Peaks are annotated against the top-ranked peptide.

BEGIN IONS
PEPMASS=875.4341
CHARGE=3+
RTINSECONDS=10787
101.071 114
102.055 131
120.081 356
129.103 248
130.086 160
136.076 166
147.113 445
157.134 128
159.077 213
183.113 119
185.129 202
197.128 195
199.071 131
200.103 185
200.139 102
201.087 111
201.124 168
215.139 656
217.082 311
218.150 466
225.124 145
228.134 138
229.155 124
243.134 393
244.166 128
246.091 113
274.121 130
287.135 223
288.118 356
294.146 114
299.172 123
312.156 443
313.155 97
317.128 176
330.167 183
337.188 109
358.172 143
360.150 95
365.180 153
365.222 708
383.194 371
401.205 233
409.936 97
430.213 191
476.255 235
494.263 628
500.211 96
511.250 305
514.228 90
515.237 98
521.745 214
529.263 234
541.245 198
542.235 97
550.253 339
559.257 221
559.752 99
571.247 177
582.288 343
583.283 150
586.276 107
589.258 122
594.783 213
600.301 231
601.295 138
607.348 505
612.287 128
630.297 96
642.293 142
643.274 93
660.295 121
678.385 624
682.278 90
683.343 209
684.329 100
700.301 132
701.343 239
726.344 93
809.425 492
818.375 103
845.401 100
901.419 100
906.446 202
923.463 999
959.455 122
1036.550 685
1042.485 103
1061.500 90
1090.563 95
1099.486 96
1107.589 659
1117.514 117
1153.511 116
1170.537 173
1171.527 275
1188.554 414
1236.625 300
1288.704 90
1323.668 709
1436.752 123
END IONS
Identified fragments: 923.46 = y8 | 1323.67 = y12 | 365.22 = y3 | 1036.55 = y9 | 1107.59 = y10 | 215.14 = a2 | 494.26 = y4 | 678.39 = y6 | 607.35 = y5 | 809.43 = y7 | 218.15 = y2 | 147.11 = y1 | 312.16 = b3-H2O | 1188.55 = b13 | 243.13 = b2 | 383.19 = b4-H2O | 288.12 = int SEA | 120.08 = F immonium | 582.29 = b6-H2O | 217.08 = int SE | 511.25 = b5-H2O | 1236.63 = y11 | 1171.53 = b13-NH3 | 129.10 = y1-H2O | 701.34 = b7 | 476.26 = y4-H2O | 529.26 = b5 | 401.21 = b4 | 600.30 = b6 | 287.14 = int SAQ | 159.08 = int SA | 683.34 = b7-H2O | 185.13 = int AL | 906.45 = y8-NH3 | 430.21 = int ALNM | 200.10 = int AQ | 330.17 = b3 | 317.13 = int NMA | 1170.54 = b13-H2O | 201.12 = y2-NH3 | 130.09 = y1-NH3 | 225.12 = b2-H2O | 358.17 = int SAQA | 228.13 = int LN | 102.06 = a1 | 199.07 = int SE-H2O | 157.13 = int AL-CO | 1436.75 = y13 | 299.17 = int ALN | 959.46 = b10 | 183.11 = y3++ | 1117.51 = b12 | 101.07 = Q immonium | 246.09 = int NM | 201.09 = int EA | 1042.49 = b11-H2O | 200.14 = y2-H2O | 684.33 = b7-NH3 | 845.40 = b9 | 1090.56 = y10-NH3 | 360.15 = int TGSN
Proposed sequence: ELSAQATGSNTGALSEALNMALEFAK, 99%
Elemental formula: C111H182N30O41S | Calculated mass: 2623.2799 Da | Precursor error: +0.2 ppm | Matched intensity: 77% | Backbone bonds with an ion: 22 of 25 | Source protein: Alanine--tRNA ligase (DPMN_169393, A0A9D4DV47) | Measured neutral mass: 2623.280 Da

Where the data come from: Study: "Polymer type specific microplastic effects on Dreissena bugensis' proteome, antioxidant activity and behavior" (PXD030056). The sample was taken from Dreissena rostriformis bugensis. Recorded for this sample: material: digestive gland. Digested with trypsin. Which instrument? Q Exactive HF-X.